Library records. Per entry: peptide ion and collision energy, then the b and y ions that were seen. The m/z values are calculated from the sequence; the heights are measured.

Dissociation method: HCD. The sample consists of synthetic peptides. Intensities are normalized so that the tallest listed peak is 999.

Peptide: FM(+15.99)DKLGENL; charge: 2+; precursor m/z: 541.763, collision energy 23
132.102,"155" y1
246.145,"313" y2
295.111,"397" b2
410.138,"76" b3
419.194,"58" b7(2+)
432.209,"56" y4
476.216,"520" b8(2+)
538.233,"58" b4
545.293,"64" y5
651.317,"114" b5
673.388,"81" y6
708.339,"61" b6
788.415,"999" y7
837.381,"440" b7
935.450,"282" y8
951.424,"200" b8

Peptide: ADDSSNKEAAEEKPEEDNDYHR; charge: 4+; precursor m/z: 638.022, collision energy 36
156.593,"34" y2(2+)
175.119,"299" y1
187.071,"431" b2
238.124,"83" y3(2+)
302.098,"123" b3
312.178,"185" y2
352.659,"74" y5(2+)
410.173,"35" y6(2+)
424.175,"36" b8(2+)
474.694,"23" y7(2+)
475.241,"436" y3
587.742,"620" y9(2+)
590.268,"148" y4
651.789,"169" y10(2+)
688.302,"27" b13(2+)
704.311,"262" y5
716.310,"80" y11(2+)
718.300,"30" b7
749.996,"27" y19(3+)
780.832,"24" y12(2+)
788.339,"66" y20(3+)
816.350,"134" y13(2+)
819.338,"175" y6
826.681,"60" y21(3+)
847.343,"123" b8
851.869,"121" y14(2+)
916.390,"123" y15(2+)
918.380,"79" b9
923.385,"27" b17(2+)
948.381,"255" y7
980.438,"69" y16(2+)
989.417,"34" b10
1077.423,"182" y8
1080.975,"35" y18(2+)
1174.476,"999" y9
1302.571,"41" y10

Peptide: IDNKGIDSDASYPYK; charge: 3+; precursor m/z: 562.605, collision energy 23
147.113,"261" y1
229.118,"149" b2
310.176,"56" y2
364.684,"72" y6(2+)
378.698,"144" b7(2+)
407.229,"315" y3
422.214,"49" b8(2+)
479.727,"277" b9(2+)
515.246,"69" b10(2+)
528.278,"72" b5
570.292,"175" y4
641.362,"161" b6
657.324,"392" y5
728.361,"242" y6
729.349,"356" y13(2+)
756.389,"75" b7
786.862,"999" y14(2+)
843.388,"138" y7
930.420,"123" y8
1215.553,"71" y11

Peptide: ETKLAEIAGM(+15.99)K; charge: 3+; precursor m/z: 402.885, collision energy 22
147.113,"26" y1
211.607,"145" y4(2+)
268.149,"148" y5(2+)
272.160,"6" b5(2+)
294.148,"21" y2
332.670,"5" y6(2+)
336.682,"17" b6(2+)
351.170,"389" y3
393.224,"8" b7(2+)
422.207,"999" y4
488.778,"43" y9(2+)
535.291,"239" y5
539.302,"26" y10(2+)
543.314,"21" b5
664.333,"31" y6
672.356,"152" b6
785.440,"20" b7

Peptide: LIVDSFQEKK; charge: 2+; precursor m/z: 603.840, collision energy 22
147.113,"76" y1
227.175,"716" b2
275.208,"139" y2
326.244,"102" b3
383.708,"21" y6(2+)
404.250,"29" y3
441.222,"11" y7(2+)
441.271,"101" b4
490.756,"830" y8(2+)
528.303,"17" b5
532.309,"25" y4
547.298,"213" y9(2+)
679.377,"57" y5
766.409,"211" y6
803.430,"13" b7
881.436,"368" y7
932.472,"74" b8
980.505,"999" y8
1060.567,"31" b9
1093.589,"16" y9

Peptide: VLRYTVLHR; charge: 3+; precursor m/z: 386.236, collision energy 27
156.593,"74" y2(2+)
175.119,"291" y1
213.135,"174" y3(2+)
213.160,"26" b2
262.669,"37" y4(2+)
312.178,"542" y2
317.190,"97" b5(2+)
366.724,"20" b6(2+)
369.261,"37" b3
425.262,"834" y3
472.775,"284" y7(2+)
524.330,"150" y4
529.317,"999" y8(2+)
532.324,"35" b4
625.378,"21" y5
633.372,"393" b5
732.440,"271" b6
788.441,"17" y6
845.524,"34" b7

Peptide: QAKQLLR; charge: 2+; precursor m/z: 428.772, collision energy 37
175.119,"999" y1
288.203,"58" y2
328.198,"92" b3
569.341,"572" b5
657.441,"16" y5
682.425,"286" b6

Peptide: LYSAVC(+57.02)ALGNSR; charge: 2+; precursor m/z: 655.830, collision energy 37
175.119,"376" y1
262.151,"50" y2
277.155,"319" b2
364.187,"150" b3
376.194,"29" y3
433.215,"350" y4
546.299,"311" y5
617.337,"393" y6
777.367,"999" y7
876.436,"480" y8
947.473,"290" y9
1034.505,"995" y10
1197.568,"125" y11

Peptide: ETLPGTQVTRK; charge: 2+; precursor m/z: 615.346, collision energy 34
147.113,"9" y1
231.098,"166" b2
303.214,"20" y2
344.182,"10" b3
366.722,"23" y6(2+)
395.233,"38" y7(2+)
404.262,"54" y3
443.759,"885" y8(2+)
500.301,"101" y9(2+)
503.330,"68" y4
550.825,"5" y10(2+)
631.389,"81" y5
732.436,"73" y6
789.458,"215" y7
886.510,"999" y8
999.595,"51" y9
1083.579,"4" b10
1100.642,"4" y10

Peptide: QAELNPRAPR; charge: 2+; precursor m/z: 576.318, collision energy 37
175.119,"704" y1
200.103,"529" b2
272.172,"436" y2
298.685,"462" y5(2+)
329.146,"658" b3
343.209,"584" y3
355.706,"186" y6(2+)
412.248,"999" y7(2+)
442.230,"66" b4
476.770,"151" y8(2+)
512.288,"318" y9(2+)
596.363,"397" y5
710.406,"173" y6
809.426,"139" b7
880.464,"74" b8
977.516,"216" b9